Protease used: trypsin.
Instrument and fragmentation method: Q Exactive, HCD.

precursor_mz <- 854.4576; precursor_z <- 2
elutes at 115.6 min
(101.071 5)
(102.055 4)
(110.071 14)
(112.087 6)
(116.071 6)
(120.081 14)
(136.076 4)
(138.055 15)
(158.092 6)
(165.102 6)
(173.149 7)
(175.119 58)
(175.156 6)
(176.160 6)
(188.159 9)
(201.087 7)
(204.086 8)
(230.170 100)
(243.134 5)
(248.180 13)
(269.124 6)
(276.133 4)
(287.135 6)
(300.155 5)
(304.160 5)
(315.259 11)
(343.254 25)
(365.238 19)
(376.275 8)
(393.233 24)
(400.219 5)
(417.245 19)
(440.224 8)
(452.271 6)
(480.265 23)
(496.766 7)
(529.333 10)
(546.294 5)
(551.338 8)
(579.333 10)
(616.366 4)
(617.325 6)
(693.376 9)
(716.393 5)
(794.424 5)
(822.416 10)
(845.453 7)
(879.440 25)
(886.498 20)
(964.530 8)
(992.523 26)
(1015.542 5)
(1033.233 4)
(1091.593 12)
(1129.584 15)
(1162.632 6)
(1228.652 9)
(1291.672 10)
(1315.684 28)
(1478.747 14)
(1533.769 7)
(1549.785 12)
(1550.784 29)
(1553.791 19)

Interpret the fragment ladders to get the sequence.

Precursor record: m/z 854.4576 | charge 2+ | neutral mass 1706.901 Da.

y-ion ladder, read starting at the C-terminus, from H2O plus a proton (19.018):
y1 175.119: +156.101 = R
y2 304.160: +129.041 = E
y3 417.245: +113.085 = L/I
y5 617.325: +200.080 = a gap that could be A + E
y6 716.393: +99.068 = V
y8 886.498: +170.105 = a gap that could be A + V, or G + L/I
y9 1015.542: +129.044 = E
y10 1129.584: +114.042 = N
y11 1228.652: +99.068 = V
y12 1315.684: +87.032 = S
What remains between the final y ion and the whole peptide (MH+)? 392.22 = Y with the terminal +229.16

Here is the b series, read from the N-terminus and starting from a proton (1.007):
b1 393.233: +392.226 = Y with the terminal +229.16
b2 480.265: +87.032 = S
b3 579.333: +99.068 = V
b4 693.376: +114.043 = N
b5 822.416: +129.040 = E
b6 879.440: +57.024 = G
b7 992.523: +113.083 = L/I
b8 1091.593: +99.070 = V
b9 1162.632: +71.039 = A
b10 1291.672: +129.040 = E
Delta (MH+ - H2O - last b): 398.23 = an unresolved gap

(+229.16)-YSVNEGLVAEIER matches; calculated mass 1706.904 Da. The steps do not tell L from I, so the letters chosen there are not shown by the ladders.

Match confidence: 0.99
Fragment annotation:
- 230.170: intact tag
- 175.119: y1
- 1315.684: y12
- 992.523: b7
- 879.440: b6
- 393.233: b1
- 480.265: b2
- 886.498: y8
- 417.245: y3
- 365.238: a1
- 1129.584: y10
- 1091.593: b8
- 822.416: b5
- 579.333: b3
- 1291.672: b10
- 1228.652: y11
- 693.376: b4
- 964.530: a7
- 551.338: a3
- 201.087: int. AE
- 845.453: parent-H2O²⁺
- 452.271: a2
- 112.087: imm(R-NH3)
- 617.325: y5
- 158.092: y1-NH3
- 287.135: y2-NH3
- 1162.632: b9
- 243.134: int. EI
- 1015.542: y9
- 300.155: int. EGL
- 304.160: y2
- 794.424: a5
- 400.219: y3-NH3
- 716.393: y6
- 102.055: imm(E)
- 136.076: imm(Y)